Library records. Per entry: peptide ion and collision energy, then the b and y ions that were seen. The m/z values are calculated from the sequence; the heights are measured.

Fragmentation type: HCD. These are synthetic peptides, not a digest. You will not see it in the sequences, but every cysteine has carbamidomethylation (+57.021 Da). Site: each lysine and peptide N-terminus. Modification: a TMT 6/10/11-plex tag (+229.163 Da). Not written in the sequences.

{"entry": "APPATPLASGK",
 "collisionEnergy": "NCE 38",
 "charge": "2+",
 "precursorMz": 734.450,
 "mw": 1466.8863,
 "mz_array": [584.350, 301.207, 801.503, 1167.693, 520.329, 591.366, 1070.641, 433.297, 376.276, 398.260, 902.551, 667.398, 566.350, 704.450, 973.588, 401.255, 535.824, 451.779, 948.572],
 "intensity_array": [999, 949, 889, 360, 330, 320, 190, 180, 170, 150, 150, 130, 110, 100, 90, 80, 70, 30, 30],
 "ann": ["y(10)(2+)", "b(1)", "y(6)", "y(10)", "y(3)", "y(4)", "y(9)", "y(2)", "y(1)", "b(2)", "y(7)", "b(5)", "b(4)", "y(5)", "y(8)", "y(6)(2+)", "y(9)(2+)", "y(7)(2+)", "b(8)"]}

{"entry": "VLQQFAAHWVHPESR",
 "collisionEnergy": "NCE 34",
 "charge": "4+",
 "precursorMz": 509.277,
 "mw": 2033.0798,
 "mz_array": [442.323, 488.246, 570.381, 244.627, 524.260, 595.297, 698.440, 329.239, 724.374, 625.305, 668.831, 262.151, 910.453, 559.778, 209.107, 562.824, 391.194, 349.842, 455.730, 655.864, 705.398, 313.156, 175.119, 397.200, 446.223, 373.521, 845.508, 732.860, 773.928, 987.582, 362.690, 916.545, 1047.512, 304.156, 1118.549],
 "intensity_array": [999, 969, 869, 759, 629, 579, 559, 529, 519, 440, 370, 350, 350, 340, 230, 200, 170, 150, 140, 130, 130, 120, 100, 90, 90, 70, 50, 40, 40, 40, 20, 20, 20, 10, 10],
 "ann": ["b(2)", "y(4)", "b(3)", "y(4)(2+)", "y(8)(2+)", "y(10)(2+)", "b(4)", "b(1)", "y(6)", "y(5)", "y(11)(2+)", "y(2)", "y(7)", "y(9)(2+)", "y(5)(3+)", "b(8)(2+)", "y(3)", "y(8)(3+)", "y(7)(2+)", "b(9)(2+)", "b(10)(2+)", "y(5)(2+)", "y(1)", "y(10)(3+)", "y(11)(3+)", "y(9)(3+)", "b(5)", "y(12)(2+)", "b(11)(2+)", "b(7)", "y(6)(2+)", "b(6)", "y(8)", "y(7)(3+)", "y(9)"]}

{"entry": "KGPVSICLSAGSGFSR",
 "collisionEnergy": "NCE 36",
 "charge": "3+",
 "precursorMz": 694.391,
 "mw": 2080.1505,
 "mz_array": [464.305, 600.862, 768.363, 1041.478, 420.789, 520.847, 881.448, 681.331, 610.294, 657.404, 700.920, 175.119, 1241.594, 322.728, 1154.562, 764.950, 1494.737, 294.218, 371.255, 836.976, 736.439, 840.571, 954.027, 553.273, 1040.687, 466.241, 808.466, 644.450, 1437.715, 262.151, 1200.718, 409.219, 1340.663, 741.502, 1313.802],
 "intensity_array": [999, 809, 769, 539, 460, 400, 380, 310, 300, 280, 260, 250, 220, 200, 130, 110, 110, 90, 90, 90, 80, 80, 80, 70, 70, 60, 60, 50, 50, 40, 30, 20, 20, 10, 10],
 "ann": ["b(5)(2+)", "b(7)(2+)", "y(8)", "y(10)", "b(4)(2+)", "b(6)(2+)", "y(9)", "y(7)", "y(6)", "b(8)(2+)", "b(9)(2+)", "y(1)", "y(12)", "b(2)(2+)", "y(11)", "b(11)(2+)", "y(15)", "b(1)(2+)", "b(3)(2+)", "b(13)(2+)", "b(10)(2+)", "b(4)", "b(15)(2+)", "y(5)", "b(6)", "y(4)", "b(12)(2+)", "b(2)", "y(14)", "y(2)", "b(7)", "y(3)", "y(13)", "b(3)", "b(8)"]}

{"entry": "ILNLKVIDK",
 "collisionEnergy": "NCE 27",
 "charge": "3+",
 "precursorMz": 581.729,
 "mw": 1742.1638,
 "mz_array": [376.276, 684.455, 570.399, 700.966],
 "intensity_array": [999, 999, 500, 500],
 "ann": ["y(1)", "b(8)(2+)", "b(6)(2+)", "y(8)(2+)"]}

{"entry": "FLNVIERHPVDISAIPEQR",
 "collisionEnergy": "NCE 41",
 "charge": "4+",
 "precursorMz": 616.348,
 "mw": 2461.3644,
 "mz_array": [529.273, 775.438, 619.864, 303.178, 551.335, 604.366, 517.294, 265.140, 175.119, 377.239, 703.434, 800.426, 432.220, 490.323, 713.394, 642.357, 717.925, 875.496, 831.980, 668.390, 816.518, 913.510, 945.561, 1028.537, 911.015, 413.578, 478.952, 1101.662, 445.929, 584.000, 1238.721],
 "intensity_array": [999, 500, 490, 440, 360, 310, 230, 190, 170, 160, 150, 150, 130, 130, 120, 100, 70, 70, 50, 40, 40, 40, 40, 40, 30, 20, 20, 20, 10, 10, 10],
 "ann": ["y(4)", "b(11)(2+)", "b(8)(2+)", "y(2)", "b(7)(2+)", "b(3)", "b(11)(3+)", "y(4)(2+)", "y(1)", "b(1)", "b(4)", "y(7)", "y(3)", "b(2)", "y(6)", "y(5)", "b(10)(2+)", "b(13)(2+)", "b(12)(2+)", "b(9)(2+)", "b(5)", "y(8)", "b(6)", "y(9)", "b(14)(2+)", "b(8)(3+)", "b(10)(3+)", "b(7)", "b(9)(3+)", "b(13)(3+)", "b(8)"]}

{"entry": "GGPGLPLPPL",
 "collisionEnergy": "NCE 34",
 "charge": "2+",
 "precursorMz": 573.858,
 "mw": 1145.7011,
 "mz_array": [326.207, 821.508, 611.371, 229.155, 708.424, 498.287, 344.213],
 "intensity_array": [999, 500, 430, 310, 70, 60, 20],
 "ann": ["y(3)", "b(7)", "b(5)", "y(2)", "b(6)", "b(4)", "b(2)"]}

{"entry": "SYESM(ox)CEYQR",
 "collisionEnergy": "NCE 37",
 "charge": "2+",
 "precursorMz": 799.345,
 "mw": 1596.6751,
 "mz_array": [175.119, 609.308, 466.241, 317.202, 696.340, 480.266, 755.314, 595.283, 843.376, 1132.449, 303.178, 989.382, 1003.406, 1295.512, 1423.571, 1281.487, 1118.424, 902.349],
 "intensity_array": [999, 809, 739, 689, 539, 410, 260, 220, 170, 170, 130, 70, 60, 50, 50, 40, 20, 10],
 "ann": ["y(1)", "b(3)", "y(3)", "b(1)", "b(4)", "b(2)", "y(5)", "y(4)", "b(5)", "b(7)", "y(2)", "y(7)", "b(6)", "b(8)", "b(9)", "y(9)", "y(8)", "y(6)"]}

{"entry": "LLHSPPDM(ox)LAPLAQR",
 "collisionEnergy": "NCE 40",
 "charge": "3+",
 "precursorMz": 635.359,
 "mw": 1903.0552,
 "mz_array": [456.338, 584.352, 343.254, 593.397, 655.389, 680.429, 340.718, 175.119, 297.202, 389.245, 495.285, 768.473, 487.299, 568.802, 374.215, 612.824, 292.679, 303.178, 915.508, 1030.535, 1127.588, 564.298, 989.562, 625.344, 709.389],
 "intensity_array": [999, 819, 639, 440, 380, 360, 240, 230, 230, 200, 190, 190, 80, 80, 70, 60, 50, 40, 30, 30, 30, 20, 20, 10, 10],
 "ann": ["b(2)", "y(5)", "b(1)", "b(3)", "y(6)", "b(4)", "b(4)(2+)", "y(1)", "b(3)(2+)", "b(5)(2+)", "b(7)(2+)", "y(7)", "y(4)", "b(8)(2+)", "y(3)", "y(11)(2+)", "y(5)(2+)", "y(2)", "y(8)", "y(9)", "y(10)", "y(10)(2+)", "b(7)", "b(9)(2+)", "b(11)(2+)"]}